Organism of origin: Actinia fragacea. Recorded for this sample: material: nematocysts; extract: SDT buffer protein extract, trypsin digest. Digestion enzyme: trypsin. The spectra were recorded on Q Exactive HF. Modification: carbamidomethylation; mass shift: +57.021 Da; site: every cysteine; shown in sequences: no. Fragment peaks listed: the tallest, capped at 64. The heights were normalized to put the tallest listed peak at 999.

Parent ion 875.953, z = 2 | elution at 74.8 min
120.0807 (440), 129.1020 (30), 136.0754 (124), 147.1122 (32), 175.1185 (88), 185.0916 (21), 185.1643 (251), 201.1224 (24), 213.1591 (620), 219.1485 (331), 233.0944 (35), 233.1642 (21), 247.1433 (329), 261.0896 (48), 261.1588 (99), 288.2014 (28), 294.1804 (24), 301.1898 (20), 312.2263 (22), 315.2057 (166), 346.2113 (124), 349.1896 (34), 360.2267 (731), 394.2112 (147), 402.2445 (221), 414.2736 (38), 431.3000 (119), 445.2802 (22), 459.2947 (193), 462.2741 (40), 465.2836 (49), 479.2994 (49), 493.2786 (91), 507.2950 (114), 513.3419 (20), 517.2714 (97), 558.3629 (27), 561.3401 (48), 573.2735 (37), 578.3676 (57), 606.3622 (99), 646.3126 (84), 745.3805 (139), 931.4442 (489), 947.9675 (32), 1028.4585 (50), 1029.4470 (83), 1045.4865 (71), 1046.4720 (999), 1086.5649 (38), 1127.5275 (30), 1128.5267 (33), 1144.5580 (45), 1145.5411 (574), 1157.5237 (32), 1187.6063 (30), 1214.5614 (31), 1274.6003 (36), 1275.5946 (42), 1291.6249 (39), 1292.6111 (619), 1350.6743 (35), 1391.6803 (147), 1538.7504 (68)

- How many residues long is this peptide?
  15 residues long.

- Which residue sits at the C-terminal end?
  R, that is, arginine.

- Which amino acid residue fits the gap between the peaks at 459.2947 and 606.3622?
  The match is phenylalanine (F): gap 147.0675, residue mass 147.0684.

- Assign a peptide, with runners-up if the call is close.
  VLFVFVN[Deamidated]GEVEDNLR
P(correct): 99%

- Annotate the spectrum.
  1046.4720 is y9, 360.2267 is b3, 213.1591 is b2, 1292.6111 is y11, 1145.5411 is y10, 931.4442 is y8, 120.0807 is imm(F), 219.1485 is int(FV-28), 247.1433 is int(FV), 185.1643 is a2, 402.2445 is y3, 459.2947 is b4, 1391.6803 is y12, 394.2112 is int(FVF), 745.3805 is y6, 346.2113 is int(VFV), 431.3000 is a4, 507.2950 is int(LFVF), 606.3622 is b5, 261.1588 is int(LF), 517.2714 is y4, 493.2786 is int(FVFV), 175.1185 is y1, 646.3126 is y5, 1029.4470 is y9-17, 1538.7504 is y13, 578.3676 is a5, 1028.4585 is y9-18, 1275.5946 is y11-18 M+1, 573.2735 is y10^2+, 1274.6003 is y11-18, 1128.5267 is y10-18 M+1, 1127.5275 is y10-18, 288.2014 is y2, 233.1642 is int(LF-28)